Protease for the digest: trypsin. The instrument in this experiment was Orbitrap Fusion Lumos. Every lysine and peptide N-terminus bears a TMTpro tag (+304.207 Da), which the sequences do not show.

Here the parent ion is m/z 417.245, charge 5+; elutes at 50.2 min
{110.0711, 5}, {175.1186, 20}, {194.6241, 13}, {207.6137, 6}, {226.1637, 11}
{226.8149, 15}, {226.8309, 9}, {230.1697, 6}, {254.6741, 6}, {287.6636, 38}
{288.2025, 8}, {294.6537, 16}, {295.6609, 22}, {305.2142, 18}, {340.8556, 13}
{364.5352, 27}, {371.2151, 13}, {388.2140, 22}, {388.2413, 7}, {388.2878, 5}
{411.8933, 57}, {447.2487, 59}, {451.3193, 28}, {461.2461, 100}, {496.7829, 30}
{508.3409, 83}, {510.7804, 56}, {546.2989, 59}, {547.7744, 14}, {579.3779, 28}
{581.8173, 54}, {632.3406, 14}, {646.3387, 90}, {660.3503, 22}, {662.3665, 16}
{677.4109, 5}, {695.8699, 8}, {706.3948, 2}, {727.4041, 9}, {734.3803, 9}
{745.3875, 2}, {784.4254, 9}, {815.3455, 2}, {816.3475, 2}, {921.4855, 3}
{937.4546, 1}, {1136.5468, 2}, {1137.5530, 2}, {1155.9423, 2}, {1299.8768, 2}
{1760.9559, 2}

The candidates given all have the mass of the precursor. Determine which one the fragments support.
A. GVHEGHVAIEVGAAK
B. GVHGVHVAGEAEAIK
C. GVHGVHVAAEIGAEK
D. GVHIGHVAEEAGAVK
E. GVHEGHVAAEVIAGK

Pick E, GVHEGHVAAEVIAGK.

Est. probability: 0.99
Fragment annotation: 110.0711 -> immonium H, 226.1637 -> y1++, 254.6741 -> y2++, 305.2142 -> whole tag, 340.8556 -> b7+++, 364.5352 -> b8+++, 388.2140 -> b9+++, 451.3193 -> y1+, 461.2461 -> b6++, 508.3409 -> y2+, 510.7804 -> b7++, 546.2989 -> b8++, 579.3779 -> y3+, 581.8173 -> b9++, 646.3387 -> b10++, 695.8699 -> b11++, 727.4041 -> b4+, 784.4254 -> b5+, 921.4855 -> b6+